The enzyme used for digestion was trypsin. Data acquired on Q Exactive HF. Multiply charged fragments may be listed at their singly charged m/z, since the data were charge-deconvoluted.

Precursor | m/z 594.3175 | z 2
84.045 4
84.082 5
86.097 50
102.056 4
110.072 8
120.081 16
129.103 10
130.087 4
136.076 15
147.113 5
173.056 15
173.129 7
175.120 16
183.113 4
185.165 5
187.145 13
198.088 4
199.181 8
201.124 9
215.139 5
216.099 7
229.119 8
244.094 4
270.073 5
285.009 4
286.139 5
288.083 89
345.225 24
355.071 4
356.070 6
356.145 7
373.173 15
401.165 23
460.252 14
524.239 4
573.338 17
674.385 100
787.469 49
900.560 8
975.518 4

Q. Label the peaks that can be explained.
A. 86.097 = imm. L/I; 173.056 = b2; 175.120 = y1; 187.145 = internal IT-CO; 201.124 = internal DL-CO; 215.139 = internal IT; 229.119 = internal DL; 270.073 = b3-H2O; 286.139 = internal GDL; 288.083 = b3; 345.225 = y3; 373.173 = a4; 401.165 = b4; 460.252 = y4; 573.338 = y5; 674.385 = y6; 787.469 = y7; 900.560 = y8

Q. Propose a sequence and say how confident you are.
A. {"DGDLITIDAVR": "very high"}

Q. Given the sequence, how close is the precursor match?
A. By calculation the m/z is 594.3170, which means an error of +0.9 ppm.

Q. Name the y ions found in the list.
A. y1, y3, y4, y5, y6, y7 and y8.

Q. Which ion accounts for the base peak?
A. m/z 674.385: y6, the last 6 residues (TIDAVR), charge 1+.

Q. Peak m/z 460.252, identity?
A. It is y4 at m/z 460.252: the last 4 residues (DAVR), charge 1+.